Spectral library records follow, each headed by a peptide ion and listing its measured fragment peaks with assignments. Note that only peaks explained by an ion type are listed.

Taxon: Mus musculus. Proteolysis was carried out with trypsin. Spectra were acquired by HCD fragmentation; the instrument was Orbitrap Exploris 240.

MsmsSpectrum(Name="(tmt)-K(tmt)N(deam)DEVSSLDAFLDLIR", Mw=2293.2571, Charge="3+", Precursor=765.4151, peak_mz=[120.0791, 158.0901, 175.1163, 229.1147, 230.1662, 271.1719, 288.1987, 294.2129, 351.7257, 384.2542, 401.2807, 409.2383, 473.7583, 516.3060, 523.2908, 557.8007, 566.8069, 587.4179, 610.3236, 629.3880, 702.4430, 724.3753, 759.8931, 776.4541, 817.4725, 833.4307, 833.9316, 847.4884, 946.5059, 947.4844, 962.5138, 1075.5966, 1162.6256, 1249.6591, 1250.6580, 1348.7229, 1349.7339, 1477.7651, 1575.7758, 1592.7906], rel=[11, 4, 27, 5, 15, 9, 4, 5, 88, 3, 41, 100, 12, 6, 5, 5, 4, 5, 5, 6, 6, 27, 20, 7, 3, 4, 6, 47, 4, 7, 14, 3, 5, 7, 10, 4, 5, 25, 5, 14], label=["imm(F)", "y1-NH3", "y1", "EV internal", "intact tag", "y2-NH3", "y2", "b1++", "b2++", "y3-NH3", "y3", "b3++", "b4++", "y4", "b5++", "b6-H2O++", "b6++", "b1", "b7++", "y5", "b2", "b9++", "b10++", "y6", "b3", "b11++", "b11++ iso1", "y7", "b4", "b13++", "y8", "y9", "y10", "y11", "y11 iso1", "y12", "y12 iso1", "y13", "y14-NH3", "y14"])
Probability: 99%

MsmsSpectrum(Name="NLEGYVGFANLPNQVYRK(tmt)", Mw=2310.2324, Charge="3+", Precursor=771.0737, peak_mz=[120.0791, 136.0737, 177.0994, 186.0845, 187.0688, 193.0940, 200.1361, 205.0938, 211.1045, 221.0884, 228.1307, 230.1664, 276.1298, 300.1505, 333.1505, 339.1611, 340.1419, 350.1295, 357.1709, 376.2699, 390.1711, 397.1656, 414.1916, 439.2250, 558.8124, 567.3257, 623.8665, 678.4006, 680.8860, 695.4254, 716.4052, 777.4703, 789.9377, 794.4961, 809.9351, 818.4472, 867.9807, 905.5268, 1019.5707, 1036.5917, 1116.6169, 1133.6427, 1246.7283, 1360.7666, 1431.7979, 1635.8928], rel=[19, 46, 14, 12, 6, 11, 88, 17, 18, 8, 42, 33, 9, 6, 7, 7, 8, 7, 19, 21, 8, 8, 9, 7, 7, 49, 19, 13, 15, 7, 26, 8, 16, 6, 7, 55, 24, 6, 7, 6, 35, 100, 10, 11, 10, 8], label=["imm(F)", "imm(Y)", "GF-CO internal", "AN internal", "EG internal", "GY-CO internal", "a2", "GF internal", "b2-NH3", "GY internal", "b2", "intact tag", "GFA internal", "LEG internal", "FAN internal", "b3-H2O", "b3-NH3", "EGY internal", "b3", "y1", "GFAN internal", "b4-NH3", "b4", "NLPN internal", "y7-NH3++", "y7++", "y8++", "y3-NH3", "y9++", "y3", "y10++", "y4-NH3", "y11++", "y4", "y12-NH3++", "y12++", "y13++", "y5-NH3", "y6-NH3", "y6", "y7-NH3", "y7", "y8", "y9", "y10", "y12"])
Probability: 99%

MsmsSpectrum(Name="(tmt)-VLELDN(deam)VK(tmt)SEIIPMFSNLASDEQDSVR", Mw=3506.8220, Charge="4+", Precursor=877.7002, peak_mz=[120.0791, 175.1164, 201.1026, 202.0790, 217.0781, 228.1305, 229.0969, 230.1668, 315.1612, 329.2331, 349.1447, 361.2138, 376.1636, 442.3156, 476.2391, 571.3558, 577.2341, 587.2684, 604.2948, 684.4383, 685.9064, 690.3151, 715.3251, 720.4210, 729.4234, 733.3339, 784.9399, 793.9426, 799.4625, 841.4789, 848.3575, 850.4838, 898.0254, 907.0242, 914.4881, 917.3777, 935.3904, 955.5547, 988.4165, 1006.4258, 1013.5474, 1021.0708, 1119.5077, 1129.6117, 1233.5505, 1303.5660, 1320.5831, 1467.6510, 1695.7319, 1813.0457], rel=[21, 13, 12, 5, 3, 3, 20, 11, 4, 8, 3, 17, 8, 5, 6, 13, 4, 3, 8, 9, 16, 4, 4, 3, 12, 22, 6, 100, 12, 5, 11, 86, 3, 74, 16, 3, 39, 6, 5, 50, 4, 8, 8, 4, 6, 3, 7, 3, 4, 3], label=["imm(F)", "y1", "PM-CO internal", "SN internal", "SE internal", "NL internal", "PM internal", "intact tag", "SNL internal", "b1", "FSN internal", "y3", "PMF internal", "b2", "y4", "b3", "PMFSN internal", "y5-NH3", "y5", "b4", "b8++", "PMFSNL internal", "y6-H2O", "b9-H2O++", "b9++", "y6", "b10-H2O++", "b10++", "b5", "b11-H2O++", "y7", "b11++", "b12-H2O++", "b12++", "b6", "y8-H2O", "y8", "b13++", "y9-H2O", "y9", "b7", "b14++", "y10", "b16-NH3++", "y11", "y12-NH3", "y12", "y13", "y15", "b12"])
Probability: 99%